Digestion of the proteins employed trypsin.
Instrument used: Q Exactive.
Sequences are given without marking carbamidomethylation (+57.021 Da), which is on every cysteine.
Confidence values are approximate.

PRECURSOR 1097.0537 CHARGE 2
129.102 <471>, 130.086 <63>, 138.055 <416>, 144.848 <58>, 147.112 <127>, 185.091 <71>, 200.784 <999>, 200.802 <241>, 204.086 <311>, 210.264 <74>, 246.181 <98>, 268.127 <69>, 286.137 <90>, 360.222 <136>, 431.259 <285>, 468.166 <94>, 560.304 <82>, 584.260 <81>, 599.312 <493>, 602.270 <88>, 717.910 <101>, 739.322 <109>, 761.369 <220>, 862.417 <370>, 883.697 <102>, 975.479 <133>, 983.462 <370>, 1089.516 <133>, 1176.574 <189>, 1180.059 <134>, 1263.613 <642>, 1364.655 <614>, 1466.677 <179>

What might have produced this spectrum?
KVPSTTNTTSSNITSNEANVK - secure

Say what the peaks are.
129.102 -> y1-H2O | 130.086 -> y1-NH3 | 147.112 -> y1 | 185.091 -> int PS | 246.181 -> y2 | 268.127 -> int PST-H2O | 286.137 -> int PST | 360.222 -> y3 | 431.259 -> y4 | 560.304 -> y5 | 602.270 -> int PSTTNT | 761.369 -> y7 | 862.417 -> y8 | 983.462 -> y19^2 | 1176.574 -> y11 | 1263.613 -> y12 | 1364.655 -> y13

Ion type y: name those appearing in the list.
y1, y2, y3, y4, y5, y7, y8, y11, y12, y13 and y19.

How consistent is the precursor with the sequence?
The error is +0.4 ppm relative to the theoretical m/z of 1097.0533.

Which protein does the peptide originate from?
dynamin GTPase (411472, A0A7M7GYX9), residues 525 to 545.

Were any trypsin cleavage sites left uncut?
Number missed: 1, directly after K1.